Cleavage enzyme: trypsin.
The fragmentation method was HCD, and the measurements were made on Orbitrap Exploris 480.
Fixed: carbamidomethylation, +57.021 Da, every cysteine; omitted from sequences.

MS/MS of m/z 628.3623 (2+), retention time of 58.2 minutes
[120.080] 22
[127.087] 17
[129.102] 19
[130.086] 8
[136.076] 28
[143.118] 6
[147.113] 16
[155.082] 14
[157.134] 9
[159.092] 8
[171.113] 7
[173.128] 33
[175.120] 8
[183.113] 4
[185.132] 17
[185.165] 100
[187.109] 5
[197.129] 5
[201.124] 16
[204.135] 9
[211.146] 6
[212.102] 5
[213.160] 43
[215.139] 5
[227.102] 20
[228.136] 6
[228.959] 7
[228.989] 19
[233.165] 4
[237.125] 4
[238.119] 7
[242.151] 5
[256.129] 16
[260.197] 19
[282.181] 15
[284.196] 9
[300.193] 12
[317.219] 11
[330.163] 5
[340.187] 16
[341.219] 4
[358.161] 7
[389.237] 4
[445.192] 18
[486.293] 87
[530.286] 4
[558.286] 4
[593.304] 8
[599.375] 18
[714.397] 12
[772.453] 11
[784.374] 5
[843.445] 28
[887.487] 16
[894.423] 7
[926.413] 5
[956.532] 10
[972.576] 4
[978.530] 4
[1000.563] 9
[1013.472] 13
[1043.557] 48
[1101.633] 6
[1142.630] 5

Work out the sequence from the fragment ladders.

Neutral precursor mass: 1254.710 Da, from m/z 628.3623 at charge 2+.

The y ions, taken from the C-terminus, build up from water plus a proton (19.018):
y1 147.113: +128.095 = K
y2 260.197: +113.084 = L/I
y3 389.237: +129.040 = E
y4 486.293: +97.056 = P
y5 599.375: +113.082 = L/I
y6 714.397: +115.022 = D
y7 843.445: +129.048 = E
y8 956.532: +113.087 = L/I
y9 1043.557: +87.025 = S
y10 1142.630: +99.073 = V
Between the last y ion and the whole peptide (MH+): 113.09 = L/I

b-ion ladder, read starting at the N-terminus, from a single proton (1.007):
b2 213.160: +212.153 = a gap that could be L/I + V
b3 300.193: +87.033 = S

Peptide: IVSIEDIPEIK | calculated mass: 1254.707 Da. The ladders do not distinguish L from I.

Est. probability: 0.99
Fragment annotation: 185.165 a2+ | 486.293 y4+ | 1043.557 y9+ | 213.160 b2+ | 173.128 int SI-CO | 843.445 y7+ | 227.102 int PE | 260.197 y2+ | 129.102 y1-H2O+ | 599.375 y5+ | 445.192 int SIED | 147.113 y1+ | 340.187 int IPE | 201.124 int SI | 282.181 b3-H2O+ | 300.193 b3+ | 714.397 y6+ | 956.532 y8+ | 130.086 y1-NH3+ | 358.161 int IED | 187.109 int VS | 330.163 int SIE | 1142.630 y10+ | 183.113 int SI-H2O | 389.237 y3+ | 978.530 b9-H2O+